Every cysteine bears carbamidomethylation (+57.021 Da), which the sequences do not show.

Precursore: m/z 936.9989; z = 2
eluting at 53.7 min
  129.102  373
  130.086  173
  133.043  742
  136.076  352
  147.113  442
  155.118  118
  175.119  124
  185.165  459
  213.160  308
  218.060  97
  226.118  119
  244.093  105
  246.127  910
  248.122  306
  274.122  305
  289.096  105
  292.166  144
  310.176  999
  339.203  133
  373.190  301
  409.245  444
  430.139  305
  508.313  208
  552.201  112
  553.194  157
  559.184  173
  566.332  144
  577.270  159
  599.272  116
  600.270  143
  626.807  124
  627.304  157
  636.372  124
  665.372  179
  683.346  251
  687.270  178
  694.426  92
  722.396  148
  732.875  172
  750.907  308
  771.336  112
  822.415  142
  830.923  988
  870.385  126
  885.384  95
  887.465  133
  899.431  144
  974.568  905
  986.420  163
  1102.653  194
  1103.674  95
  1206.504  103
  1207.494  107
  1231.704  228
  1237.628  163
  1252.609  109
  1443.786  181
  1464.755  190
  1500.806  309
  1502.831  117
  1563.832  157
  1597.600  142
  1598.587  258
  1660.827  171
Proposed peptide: VICGPDEKPQIQVVYK
ID confidence: near certain, 99%
Modified residues: only the fixed ones | Elemental formula: C84H137N21O25S | Precursor mass error: +0.9 ppm | Bonds covered: 12 of 15 | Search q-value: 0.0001 | From protein: Cytosolic heat shock protein 70 (GL50803_0088765, A8BCR6) | Residues: 94-109
Peak assignments: 310.176 is y2, 830.923 is y14^2+, 246.127 is int IC-CO, 974.568 is y8, 133.043 is imm(C(cam)), 185.165 is a2, 409.245 is y3, 147.113 is y1, 129.102 is y1-H2O, 136.076 is imm(Y), 1500.806 is y13, 750.907 is y13^2+, 213.160 is b2, 274.122 is int IC, 430.139 is int CGPD, 373.190 is b3, 683.346 is b12^2+, 1231.704 is y10, 508.313 is y4, 1102.653 is y9, 1464.755 is b13, 1443.786 is y12, 130.086 is y1-NH3, 732.875 is b13^2+, 1660.827 is y14, 1237.628 is b11, 1563.832 is b14, 722.396 is y12^2+, 566.332 is int PQIQV, 899.431 is b8, 292.166 is y2-H2O, 822.415 is y14-NH3^2+, 887.465 is y15^2+, 339.203 is int PQI, 636.372 is y5, 226.118 is int PQ, 771.336 is b7, 218.060 is int CG

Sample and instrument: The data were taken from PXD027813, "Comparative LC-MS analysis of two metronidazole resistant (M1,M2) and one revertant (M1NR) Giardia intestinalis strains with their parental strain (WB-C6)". The sample was sourced from Giardia lamblia ATCC 50803. Conditions of this sample: material: trophozoite cells; medium: TYI-S-33; strain: WB-C6; genotype: parental, metronidazole sensitive. Digestion protease: trypsin. Spectra were acquired by HCD fragmentation; the instrument was Q Exactive Plus.